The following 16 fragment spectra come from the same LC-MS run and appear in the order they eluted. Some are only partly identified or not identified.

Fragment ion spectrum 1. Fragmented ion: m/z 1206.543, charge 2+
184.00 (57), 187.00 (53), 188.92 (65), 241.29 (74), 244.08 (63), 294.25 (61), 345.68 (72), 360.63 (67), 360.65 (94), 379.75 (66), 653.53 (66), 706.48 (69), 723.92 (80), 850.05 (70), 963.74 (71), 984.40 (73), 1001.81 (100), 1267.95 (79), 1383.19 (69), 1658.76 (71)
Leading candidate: no reliable match
Observed mass: 2411.071 Da

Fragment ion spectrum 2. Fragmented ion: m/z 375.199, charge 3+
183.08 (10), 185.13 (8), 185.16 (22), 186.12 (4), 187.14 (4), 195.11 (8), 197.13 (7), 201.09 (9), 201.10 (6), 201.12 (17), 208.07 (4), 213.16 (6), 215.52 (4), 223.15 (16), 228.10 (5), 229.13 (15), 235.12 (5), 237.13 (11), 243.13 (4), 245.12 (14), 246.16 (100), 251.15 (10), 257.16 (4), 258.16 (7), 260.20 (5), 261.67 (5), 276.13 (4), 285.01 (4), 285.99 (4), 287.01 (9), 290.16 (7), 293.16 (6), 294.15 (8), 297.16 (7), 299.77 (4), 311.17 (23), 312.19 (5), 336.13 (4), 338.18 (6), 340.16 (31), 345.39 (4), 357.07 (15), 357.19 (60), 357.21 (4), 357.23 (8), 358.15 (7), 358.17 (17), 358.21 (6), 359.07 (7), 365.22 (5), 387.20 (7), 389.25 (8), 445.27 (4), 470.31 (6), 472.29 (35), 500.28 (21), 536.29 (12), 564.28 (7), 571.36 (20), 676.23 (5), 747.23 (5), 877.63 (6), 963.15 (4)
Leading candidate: no peptide assigned
Observed mass: 1122.575 Da

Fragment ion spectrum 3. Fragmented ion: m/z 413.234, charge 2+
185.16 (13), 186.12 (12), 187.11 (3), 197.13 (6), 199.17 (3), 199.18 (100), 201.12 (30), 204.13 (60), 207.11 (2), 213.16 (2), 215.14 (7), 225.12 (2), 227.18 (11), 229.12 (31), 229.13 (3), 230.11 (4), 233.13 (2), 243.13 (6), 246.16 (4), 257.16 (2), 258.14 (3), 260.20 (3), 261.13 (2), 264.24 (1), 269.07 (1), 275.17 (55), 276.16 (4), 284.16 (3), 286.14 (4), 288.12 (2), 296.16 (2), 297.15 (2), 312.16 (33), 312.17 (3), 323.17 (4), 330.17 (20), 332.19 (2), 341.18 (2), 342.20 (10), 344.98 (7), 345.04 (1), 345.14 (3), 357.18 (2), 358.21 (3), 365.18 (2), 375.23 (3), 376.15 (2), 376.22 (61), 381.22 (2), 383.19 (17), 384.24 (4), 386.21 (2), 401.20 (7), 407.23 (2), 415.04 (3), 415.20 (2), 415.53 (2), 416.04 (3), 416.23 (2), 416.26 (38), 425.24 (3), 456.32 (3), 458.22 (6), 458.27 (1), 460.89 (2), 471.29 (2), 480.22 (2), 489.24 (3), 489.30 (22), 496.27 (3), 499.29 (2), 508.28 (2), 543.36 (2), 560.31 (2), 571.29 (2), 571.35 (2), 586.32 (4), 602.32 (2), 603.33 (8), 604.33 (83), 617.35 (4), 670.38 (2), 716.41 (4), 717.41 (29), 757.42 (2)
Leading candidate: no reliable match
Observed mass: 824.453 Da

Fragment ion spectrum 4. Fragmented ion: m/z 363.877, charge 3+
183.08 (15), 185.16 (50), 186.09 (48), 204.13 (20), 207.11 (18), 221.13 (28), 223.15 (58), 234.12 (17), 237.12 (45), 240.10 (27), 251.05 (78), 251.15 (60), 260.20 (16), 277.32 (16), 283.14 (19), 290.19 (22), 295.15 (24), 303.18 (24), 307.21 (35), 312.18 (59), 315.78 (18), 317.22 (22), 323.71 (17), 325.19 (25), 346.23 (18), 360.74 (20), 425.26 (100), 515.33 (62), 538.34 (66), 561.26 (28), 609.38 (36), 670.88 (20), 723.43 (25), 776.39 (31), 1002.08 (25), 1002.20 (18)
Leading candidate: no confident match
Observed mass: 1088.609 Da

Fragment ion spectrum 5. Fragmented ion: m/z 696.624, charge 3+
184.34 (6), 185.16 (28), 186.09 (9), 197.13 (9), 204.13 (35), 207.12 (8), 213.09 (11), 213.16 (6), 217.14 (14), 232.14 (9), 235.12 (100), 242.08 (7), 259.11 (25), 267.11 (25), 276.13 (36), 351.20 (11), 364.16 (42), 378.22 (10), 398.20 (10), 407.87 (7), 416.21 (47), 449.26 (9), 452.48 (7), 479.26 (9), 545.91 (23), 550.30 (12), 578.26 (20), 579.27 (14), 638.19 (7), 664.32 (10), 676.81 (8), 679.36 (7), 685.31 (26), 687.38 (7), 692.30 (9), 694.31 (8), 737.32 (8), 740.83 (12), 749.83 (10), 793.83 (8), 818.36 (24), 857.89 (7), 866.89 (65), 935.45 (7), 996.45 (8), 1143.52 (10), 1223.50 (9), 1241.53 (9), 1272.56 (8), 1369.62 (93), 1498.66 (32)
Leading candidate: not identified
Observed mass: 2086.850 Da

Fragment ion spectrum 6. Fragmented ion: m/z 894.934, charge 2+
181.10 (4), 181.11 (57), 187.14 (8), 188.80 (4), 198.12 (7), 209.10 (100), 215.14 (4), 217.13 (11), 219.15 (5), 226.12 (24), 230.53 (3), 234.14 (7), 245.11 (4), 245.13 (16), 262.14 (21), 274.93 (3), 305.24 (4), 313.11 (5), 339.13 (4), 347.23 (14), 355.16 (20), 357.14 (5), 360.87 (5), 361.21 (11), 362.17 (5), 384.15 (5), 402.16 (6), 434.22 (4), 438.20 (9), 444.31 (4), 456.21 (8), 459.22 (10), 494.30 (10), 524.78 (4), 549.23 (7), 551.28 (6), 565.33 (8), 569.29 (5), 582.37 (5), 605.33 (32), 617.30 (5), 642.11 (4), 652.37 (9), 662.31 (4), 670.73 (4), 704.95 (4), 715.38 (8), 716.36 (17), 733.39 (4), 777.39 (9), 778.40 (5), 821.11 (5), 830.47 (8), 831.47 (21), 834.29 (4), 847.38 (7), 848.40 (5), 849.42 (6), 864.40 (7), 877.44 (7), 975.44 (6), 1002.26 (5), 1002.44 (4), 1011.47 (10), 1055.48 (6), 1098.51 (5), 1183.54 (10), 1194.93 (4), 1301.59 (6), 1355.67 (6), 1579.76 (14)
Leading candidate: unassigned
Observed mass: 1787.853 Da

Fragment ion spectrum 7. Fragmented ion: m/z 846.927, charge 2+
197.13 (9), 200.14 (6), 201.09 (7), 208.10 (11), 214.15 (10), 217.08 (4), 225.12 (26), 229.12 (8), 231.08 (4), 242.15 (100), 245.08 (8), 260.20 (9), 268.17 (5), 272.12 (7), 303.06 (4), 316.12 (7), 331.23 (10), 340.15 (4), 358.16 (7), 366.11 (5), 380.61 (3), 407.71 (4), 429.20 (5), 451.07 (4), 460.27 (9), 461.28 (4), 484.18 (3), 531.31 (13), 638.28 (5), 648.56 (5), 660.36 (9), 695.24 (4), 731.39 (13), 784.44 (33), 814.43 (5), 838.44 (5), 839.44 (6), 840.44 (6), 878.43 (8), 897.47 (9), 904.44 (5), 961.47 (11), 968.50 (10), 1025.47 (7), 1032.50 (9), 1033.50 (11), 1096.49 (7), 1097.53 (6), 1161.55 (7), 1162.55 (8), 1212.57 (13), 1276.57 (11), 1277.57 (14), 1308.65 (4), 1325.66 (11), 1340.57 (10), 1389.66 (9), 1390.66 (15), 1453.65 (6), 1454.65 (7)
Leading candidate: not identified
Observed mass: 1691.839 Da
A peptide near this m/z would explain some peaks: LQIDEAM(ox)M(ox)AEAEALK (2+), giving b2+ 242.15, y2+ 260.20, y3+ 331.23, y4+ 460.27, y5+ 531.31, y6+ 660.36, y7+ 731.39, y8+ 878.43, y9+ 1025.47, y10+ 1096.49, y12+ 1340.57, y13+ 1453.65

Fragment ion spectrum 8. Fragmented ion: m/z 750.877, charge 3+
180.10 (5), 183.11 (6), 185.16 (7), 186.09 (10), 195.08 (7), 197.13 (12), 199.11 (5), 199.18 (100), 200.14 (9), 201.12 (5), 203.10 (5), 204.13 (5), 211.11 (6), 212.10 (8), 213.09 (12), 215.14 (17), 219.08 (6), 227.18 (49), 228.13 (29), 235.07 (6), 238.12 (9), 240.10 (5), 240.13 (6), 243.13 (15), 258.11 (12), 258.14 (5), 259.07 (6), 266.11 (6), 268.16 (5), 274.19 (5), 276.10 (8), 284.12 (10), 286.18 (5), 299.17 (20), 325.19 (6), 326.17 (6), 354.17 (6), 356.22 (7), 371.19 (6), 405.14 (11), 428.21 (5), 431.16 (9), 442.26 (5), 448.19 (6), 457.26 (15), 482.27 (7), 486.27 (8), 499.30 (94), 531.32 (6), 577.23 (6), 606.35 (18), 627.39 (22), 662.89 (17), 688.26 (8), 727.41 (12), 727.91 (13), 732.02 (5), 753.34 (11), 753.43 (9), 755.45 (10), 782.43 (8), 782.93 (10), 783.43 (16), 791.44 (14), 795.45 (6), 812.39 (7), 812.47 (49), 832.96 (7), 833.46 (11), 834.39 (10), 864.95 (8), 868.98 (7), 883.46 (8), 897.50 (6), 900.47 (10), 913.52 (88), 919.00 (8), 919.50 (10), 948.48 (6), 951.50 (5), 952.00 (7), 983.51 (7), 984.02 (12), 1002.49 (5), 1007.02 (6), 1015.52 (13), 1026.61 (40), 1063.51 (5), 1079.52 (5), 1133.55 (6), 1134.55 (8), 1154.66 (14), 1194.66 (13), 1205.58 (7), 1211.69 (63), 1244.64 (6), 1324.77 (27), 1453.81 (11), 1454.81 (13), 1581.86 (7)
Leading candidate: not identified
Observed mass: 2249.609 Da

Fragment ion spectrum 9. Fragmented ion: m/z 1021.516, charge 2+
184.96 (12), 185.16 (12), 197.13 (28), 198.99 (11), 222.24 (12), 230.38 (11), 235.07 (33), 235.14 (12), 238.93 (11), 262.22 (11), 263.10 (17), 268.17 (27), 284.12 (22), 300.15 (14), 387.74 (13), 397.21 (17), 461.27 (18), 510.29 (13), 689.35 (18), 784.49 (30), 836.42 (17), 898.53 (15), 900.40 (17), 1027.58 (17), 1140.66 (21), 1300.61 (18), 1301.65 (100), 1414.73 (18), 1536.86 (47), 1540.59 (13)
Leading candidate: VEAADAALPVGMIDDTVAQR
Confidence: 90%
Next best: none
Molecular formula: C86H144N24O31S; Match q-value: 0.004; Protein: Cytosol non-specific dipeptidase (pepD, Q8KDJ2); Observed mass: 2041.017 Da
Ion assignments:
b3+ 300.15
y6+ 689.35
y16++ 836.42
y12+ 1301.65
y13+ 1414.73
Further peaks fit a co-eluting peptide: SM(ox)SGQPGEIIENPIISNLK (2+), giving b2+ 235.07, y4+ 461.27, y7+ 784.49, y8+ 898.53, y9+ 1027.58, y10+ 1140.66, y14+ 1536.86

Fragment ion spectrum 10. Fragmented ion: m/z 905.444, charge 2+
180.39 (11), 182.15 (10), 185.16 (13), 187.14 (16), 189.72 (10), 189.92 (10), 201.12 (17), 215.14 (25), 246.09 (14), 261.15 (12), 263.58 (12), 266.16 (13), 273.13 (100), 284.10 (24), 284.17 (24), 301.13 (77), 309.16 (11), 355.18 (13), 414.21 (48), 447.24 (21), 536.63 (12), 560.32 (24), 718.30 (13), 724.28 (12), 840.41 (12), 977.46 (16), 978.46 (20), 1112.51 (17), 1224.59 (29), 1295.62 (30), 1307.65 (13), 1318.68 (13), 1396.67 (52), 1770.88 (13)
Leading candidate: unidentified
Observed mass: 1808.873 Da

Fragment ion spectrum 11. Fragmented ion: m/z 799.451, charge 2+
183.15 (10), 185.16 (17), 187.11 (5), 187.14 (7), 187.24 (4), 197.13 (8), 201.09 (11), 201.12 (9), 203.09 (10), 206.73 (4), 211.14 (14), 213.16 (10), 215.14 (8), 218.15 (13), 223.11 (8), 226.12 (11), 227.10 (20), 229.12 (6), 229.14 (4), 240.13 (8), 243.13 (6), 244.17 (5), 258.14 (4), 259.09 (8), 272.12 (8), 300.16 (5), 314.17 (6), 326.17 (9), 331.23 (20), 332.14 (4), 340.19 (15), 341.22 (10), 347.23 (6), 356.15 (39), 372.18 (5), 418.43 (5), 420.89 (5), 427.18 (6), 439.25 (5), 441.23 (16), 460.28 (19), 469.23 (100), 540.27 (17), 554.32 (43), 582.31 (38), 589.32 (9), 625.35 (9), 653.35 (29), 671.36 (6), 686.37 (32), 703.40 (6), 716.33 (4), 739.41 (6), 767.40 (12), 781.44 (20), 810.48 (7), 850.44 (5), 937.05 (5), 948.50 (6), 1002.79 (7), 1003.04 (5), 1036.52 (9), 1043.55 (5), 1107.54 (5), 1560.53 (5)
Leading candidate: no peptide assigned
Observed mass: 1596.887 Da

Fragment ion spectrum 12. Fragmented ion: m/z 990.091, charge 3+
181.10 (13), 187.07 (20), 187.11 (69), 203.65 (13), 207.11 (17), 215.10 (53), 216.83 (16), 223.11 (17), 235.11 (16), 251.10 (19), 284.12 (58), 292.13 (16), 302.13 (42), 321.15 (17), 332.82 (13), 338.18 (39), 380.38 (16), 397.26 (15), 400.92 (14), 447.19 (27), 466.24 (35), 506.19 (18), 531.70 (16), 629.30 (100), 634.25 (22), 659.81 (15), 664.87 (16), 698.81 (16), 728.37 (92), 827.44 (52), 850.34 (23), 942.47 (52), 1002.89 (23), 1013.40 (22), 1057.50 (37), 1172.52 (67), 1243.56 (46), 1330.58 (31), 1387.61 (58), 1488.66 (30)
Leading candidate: unknown
Observed mass: 2967.251 Da
A peptide near this m/z would explain some peaks: DVSYFGDADQFSFTGSADDDVVYQYR (3+), giving b2+ 215.10, b3+ 302.13, y2+ 338.18, y3+ 466.24, y4+ 629.30, y5+ 728.37, y6+ 827.44, y7+ 942.47, y8+ 1057.50, y9+ 1172.52, y10+ 1243.56, y11+ 1330.58, y12+ 1387.61, y13+ 1488.66

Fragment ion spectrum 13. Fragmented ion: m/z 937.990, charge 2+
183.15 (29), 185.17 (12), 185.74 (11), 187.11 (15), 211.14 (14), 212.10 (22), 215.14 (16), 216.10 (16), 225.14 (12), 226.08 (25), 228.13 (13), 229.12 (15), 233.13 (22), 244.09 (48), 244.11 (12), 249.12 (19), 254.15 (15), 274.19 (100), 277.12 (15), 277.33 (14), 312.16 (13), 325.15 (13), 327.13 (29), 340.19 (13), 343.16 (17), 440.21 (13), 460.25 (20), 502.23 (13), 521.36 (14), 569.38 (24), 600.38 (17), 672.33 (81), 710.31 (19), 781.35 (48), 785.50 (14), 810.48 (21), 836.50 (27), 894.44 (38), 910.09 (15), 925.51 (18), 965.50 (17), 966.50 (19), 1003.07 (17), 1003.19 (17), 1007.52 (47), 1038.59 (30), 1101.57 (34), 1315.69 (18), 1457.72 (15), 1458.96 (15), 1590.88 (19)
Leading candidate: no confident match
Observed mass: 1873.965 Da

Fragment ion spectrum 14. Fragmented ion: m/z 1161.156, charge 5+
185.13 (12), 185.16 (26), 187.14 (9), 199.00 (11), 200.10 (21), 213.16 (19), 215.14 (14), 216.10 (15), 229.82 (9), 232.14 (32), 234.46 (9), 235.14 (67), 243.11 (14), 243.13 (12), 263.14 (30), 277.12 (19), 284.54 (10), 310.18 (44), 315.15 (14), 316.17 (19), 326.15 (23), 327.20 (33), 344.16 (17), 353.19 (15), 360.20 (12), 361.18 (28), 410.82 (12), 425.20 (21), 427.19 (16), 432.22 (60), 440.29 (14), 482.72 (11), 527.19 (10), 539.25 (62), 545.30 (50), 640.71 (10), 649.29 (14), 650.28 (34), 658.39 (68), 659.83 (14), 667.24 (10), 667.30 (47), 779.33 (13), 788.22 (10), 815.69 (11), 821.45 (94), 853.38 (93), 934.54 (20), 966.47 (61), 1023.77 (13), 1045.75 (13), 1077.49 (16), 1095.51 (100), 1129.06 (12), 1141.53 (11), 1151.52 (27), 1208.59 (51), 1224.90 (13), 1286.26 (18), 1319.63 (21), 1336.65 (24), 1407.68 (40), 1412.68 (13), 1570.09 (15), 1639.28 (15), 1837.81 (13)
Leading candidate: no peptide assigned
Observed mass: 5800.744 Da

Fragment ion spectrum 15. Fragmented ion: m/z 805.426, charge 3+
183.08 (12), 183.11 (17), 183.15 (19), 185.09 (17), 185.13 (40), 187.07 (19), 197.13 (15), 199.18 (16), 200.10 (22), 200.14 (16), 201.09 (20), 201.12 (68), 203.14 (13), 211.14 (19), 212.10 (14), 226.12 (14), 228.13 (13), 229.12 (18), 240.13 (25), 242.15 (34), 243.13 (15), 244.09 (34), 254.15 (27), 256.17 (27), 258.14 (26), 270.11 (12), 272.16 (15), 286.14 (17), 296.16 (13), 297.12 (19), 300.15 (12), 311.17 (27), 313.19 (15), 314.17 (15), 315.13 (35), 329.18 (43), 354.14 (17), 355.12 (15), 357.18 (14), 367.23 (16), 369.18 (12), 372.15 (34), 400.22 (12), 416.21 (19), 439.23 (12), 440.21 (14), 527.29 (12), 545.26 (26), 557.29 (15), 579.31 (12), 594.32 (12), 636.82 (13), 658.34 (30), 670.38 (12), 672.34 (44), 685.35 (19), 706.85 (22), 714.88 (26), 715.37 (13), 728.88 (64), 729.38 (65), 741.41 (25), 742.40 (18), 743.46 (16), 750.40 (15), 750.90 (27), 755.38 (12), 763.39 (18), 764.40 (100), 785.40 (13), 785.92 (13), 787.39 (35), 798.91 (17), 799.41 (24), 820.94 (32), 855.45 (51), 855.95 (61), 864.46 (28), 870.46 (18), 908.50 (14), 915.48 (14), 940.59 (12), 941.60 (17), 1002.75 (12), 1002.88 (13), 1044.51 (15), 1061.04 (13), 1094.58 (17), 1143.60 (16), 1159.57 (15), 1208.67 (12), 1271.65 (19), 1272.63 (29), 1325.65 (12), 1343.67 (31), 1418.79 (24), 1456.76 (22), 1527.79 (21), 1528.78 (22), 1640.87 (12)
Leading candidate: unassigned
Observed mass: 2413.256 Da

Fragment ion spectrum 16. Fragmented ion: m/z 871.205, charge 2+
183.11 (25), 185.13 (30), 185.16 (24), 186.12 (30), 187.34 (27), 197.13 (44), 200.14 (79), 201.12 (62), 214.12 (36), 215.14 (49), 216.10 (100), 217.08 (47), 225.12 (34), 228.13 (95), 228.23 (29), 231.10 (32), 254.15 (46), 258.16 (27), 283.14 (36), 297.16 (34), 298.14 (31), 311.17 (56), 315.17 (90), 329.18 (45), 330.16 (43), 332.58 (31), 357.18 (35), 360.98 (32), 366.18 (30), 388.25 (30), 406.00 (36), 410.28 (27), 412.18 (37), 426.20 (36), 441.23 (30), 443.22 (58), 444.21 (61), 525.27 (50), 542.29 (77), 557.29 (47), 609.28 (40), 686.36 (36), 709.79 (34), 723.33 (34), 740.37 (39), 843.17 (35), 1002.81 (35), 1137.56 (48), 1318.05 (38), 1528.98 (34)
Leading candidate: unknown
Observed mass: 1740.395 Da

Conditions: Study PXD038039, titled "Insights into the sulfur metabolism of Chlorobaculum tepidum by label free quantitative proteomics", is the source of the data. Material from Chlorobaculum tepidum TLS was analysed. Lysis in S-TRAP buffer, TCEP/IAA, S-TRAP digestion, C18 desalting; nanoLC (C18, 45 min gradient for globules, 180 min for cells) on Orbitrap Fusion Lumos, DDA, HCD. Sample conditions: material: whole cell lysate; time: 20 hours post incubation. Proteolytic enzyme: trypsin. Fragmented by HCD.